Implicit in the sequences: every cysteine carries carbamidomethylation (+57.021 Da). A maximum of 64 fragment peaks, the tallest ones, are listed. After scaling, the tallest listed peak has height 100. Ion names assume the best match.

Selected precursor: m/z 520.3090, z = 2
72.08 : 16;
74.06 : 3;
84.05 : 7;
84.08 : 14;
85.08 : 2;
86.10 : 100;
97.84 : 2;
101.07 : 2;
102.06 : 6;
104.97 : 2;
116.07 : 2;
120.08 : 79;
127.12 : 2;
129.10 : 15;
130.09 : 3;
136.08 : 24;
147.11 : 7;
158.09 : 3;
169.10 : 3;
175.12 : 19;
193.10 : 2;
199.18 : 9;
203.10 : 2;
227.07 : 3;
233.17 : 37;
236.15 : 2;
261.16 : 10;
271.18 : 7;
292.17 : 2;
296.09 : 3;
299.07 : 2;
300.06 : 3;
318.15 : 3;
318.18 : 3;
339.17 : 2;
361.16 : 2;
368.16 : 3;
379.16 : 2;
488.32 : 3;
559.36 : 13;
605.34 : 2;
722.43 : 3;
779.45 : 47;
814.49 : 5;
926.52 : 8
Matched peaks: 147.11: y1, 722.43: y6, 779.45: y7, 926.52: y8, 261.16: b2, 318.18: b3, 129.10: y1-H2O, 130.09: y1-NH3, 233.17: a2, 74.06: imm(T), 84.08: imm(K-NH3), 86.10: imm(L/I), 120.08: imm(F)
Candidates:
#1 LFGAM(ox)TKKK [very strong]
Modified residues: oxidation on M5
Molecular formula: C47H82N12O12S

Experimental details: The sample under study is from Borreliella burgdorferi. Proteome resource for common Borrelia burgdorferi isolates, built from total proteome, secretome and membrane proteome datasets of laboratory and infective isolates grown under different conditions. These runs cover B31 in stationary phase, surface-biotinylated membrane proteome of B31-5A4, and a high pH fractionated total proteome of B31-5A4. Conditions of this sample: strain: B31; time: stationary phase; method: Q Exactive.